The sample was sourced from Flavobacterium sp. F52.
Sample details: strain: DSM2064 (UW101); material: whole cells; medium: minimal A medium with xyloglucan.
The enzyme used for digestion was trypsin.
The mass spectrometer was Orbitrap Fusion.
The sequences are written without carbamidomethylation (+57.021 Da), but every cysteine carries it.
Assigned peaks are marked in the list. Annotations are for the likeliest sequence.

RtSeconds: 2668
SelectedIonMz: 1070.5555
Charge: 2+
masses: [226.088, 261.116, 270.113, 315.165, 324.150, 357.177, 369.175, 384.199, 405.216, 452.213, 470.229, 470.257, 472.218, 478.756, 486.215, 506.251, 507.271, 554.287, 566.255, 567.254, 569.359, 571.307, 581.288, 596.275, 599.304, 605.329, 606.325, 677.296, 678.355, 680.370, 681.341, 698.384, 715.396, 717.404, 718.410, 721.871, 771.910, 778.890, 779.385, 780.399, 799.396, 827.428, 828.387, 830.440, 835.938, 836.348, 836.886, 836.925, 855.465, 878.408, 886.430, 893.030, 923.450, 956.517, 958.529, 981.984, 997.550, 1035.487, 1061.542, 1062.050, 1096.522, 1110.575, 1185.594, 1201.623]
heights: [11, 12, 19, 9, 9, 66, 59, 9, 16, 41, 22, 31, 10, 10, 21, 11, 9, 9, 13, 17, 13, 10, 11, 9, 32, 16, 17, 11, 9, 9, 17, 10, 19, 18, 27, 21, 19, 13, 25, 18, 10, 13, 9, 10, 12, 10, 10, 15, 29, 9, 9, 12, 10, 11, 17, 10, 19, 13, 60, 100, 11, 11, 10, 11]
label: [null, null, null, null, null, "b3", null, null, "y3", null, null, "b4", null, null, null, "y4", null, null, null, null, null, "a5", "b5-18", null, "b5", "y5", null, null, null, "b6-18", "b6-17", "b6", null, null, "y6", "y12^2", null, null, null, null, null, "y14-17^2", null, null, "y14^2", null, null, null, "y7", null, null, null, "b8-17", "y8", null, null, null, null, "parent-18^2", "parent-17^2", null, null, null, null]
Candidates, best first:
#1 ENLIEVQNMITHLVTETR: confident
Modifications: none
Theoretical neutral mass: 2139.0994 Da
Matched intensity: 44%
Observed mass: 2139.096 Da
Order not fixed by the main ion series: E1-L3, Q7-I10, E16-R18